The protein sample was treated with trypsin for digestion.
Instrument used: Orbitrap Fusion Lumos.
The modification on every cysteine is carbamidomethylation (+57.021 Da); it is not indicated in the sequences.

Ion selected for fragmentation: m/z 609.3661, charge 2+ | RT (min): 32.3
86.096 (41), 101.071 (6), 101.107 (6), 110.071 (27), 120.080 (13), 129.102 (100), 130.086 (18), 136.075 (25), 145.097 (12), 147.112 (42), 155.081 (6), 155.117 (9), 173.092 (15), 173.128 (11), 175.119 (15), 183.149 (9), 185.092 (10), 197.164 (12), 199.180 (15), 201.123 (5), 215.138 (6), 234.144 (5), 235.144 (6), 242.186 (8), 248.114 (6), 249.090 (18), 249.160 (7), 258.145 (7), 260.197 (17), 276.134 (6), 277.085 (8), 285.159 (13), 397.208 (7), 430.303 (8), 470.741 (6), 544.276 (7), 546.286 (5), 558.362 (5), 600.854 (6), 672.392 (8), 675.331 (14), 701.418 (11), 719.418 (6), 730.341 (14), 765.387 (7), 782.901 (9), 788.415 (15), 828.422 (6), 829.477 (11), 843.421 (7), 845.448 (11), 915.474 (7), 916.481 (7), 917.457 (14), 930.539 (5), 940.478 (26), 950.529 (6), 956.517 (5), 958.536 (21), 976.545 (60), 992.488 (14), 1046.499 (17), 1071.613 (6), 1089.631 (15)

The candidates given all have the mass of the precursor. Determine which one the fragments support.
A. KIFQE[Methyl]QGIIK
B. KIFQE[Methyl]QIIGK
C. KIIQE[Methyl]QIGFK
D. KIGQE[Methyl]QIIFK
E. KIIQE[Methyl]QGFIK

It is A, KIFQE[Methyl]QGIIK. The number of matched b and y ions is 12 for A, 10 for B, 5 for C, 5 for D and 7 for E.

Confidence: 90%
Peak annotations: 129.102 = y1-18, 976.545 = y8, 147.112 = y1, 86.096 = imm L/I, 958.536 = b8, 130.086 = y1-17, 260.197 = y2, 1089.631 = y9, 120.080 = imm F, 701.418 = y6, 845.448 = b7, 829.477 = y7, 242.186 = b2, 430.303 = y4, 828.422 = b7-17, 1071.613 = b9, 101.071 = imm Q, 101.107 = a1, 600.854 = precursor-17^2+, 558.362 = y5, 930.539 = a8